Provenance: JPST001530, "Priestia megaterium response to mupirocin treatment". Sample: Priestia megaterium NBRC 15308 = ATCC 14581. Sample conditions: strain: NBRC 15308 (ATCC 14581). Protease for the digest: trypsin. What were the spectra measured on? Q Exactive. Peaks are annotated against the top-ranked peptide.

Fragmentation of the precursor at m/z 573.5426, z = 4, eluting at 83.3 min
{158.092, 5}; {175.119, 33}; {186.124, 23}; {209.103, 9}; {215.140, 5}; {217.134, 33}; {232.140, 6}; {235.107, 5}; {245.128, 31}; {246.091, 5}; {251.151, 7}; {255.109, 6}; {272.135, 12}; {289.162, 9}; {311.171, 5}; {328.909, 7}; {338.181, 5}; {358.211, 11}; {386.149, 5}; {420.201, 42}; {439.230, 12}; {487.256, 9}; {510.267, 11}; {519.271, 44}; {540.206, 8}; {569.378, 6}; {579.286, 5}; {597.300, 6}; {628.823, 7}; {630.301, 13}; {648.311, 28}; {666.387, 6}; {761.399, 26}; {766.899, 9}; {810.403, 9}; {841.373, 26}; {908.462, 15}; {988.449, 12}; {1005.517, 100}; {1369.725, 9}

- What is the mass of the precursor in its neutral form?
  2290.141 Da, obtained as 4 × (m/z − 1.00728).

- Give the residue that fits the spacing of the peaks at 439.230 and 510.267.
  The gap amounts to 71.037; the matching residue is alanine (A) at residue mass 71.037.

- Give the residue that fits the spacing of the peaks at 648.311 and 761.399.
  For a gap of 113.088, the match is leucine or isoleucine (L/I), with residue mass 113.084.

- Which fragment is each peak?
    175.119 y1
  289.162 y2
  420.201 y3
  519.271 y4
  648.311 y5
  761.399 y6
  908.462 y7
  1005.517 y8
  439.230 b4
  510.267 b5
  597.300 b6
  841.373 b8
  988.449 b9
  158.092 y1-NH3
  272.135 y2-NH3
  630.301 y5-H2O
  579.286 b6-H2O
  186.124 internal-GK
  209.103 internal-HA
  217.134 internal-PF-CO
  245.128 internal-PF
  246.091 internal-MN
  251.151 internal-IH
  338.181 internal-SIH
  358.211 internal-PFL
  487.256 internal-PFLE

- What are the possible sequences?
  TSIHASEDFLGKPFLEVMNR (high)

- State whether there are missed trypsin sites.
  Zero.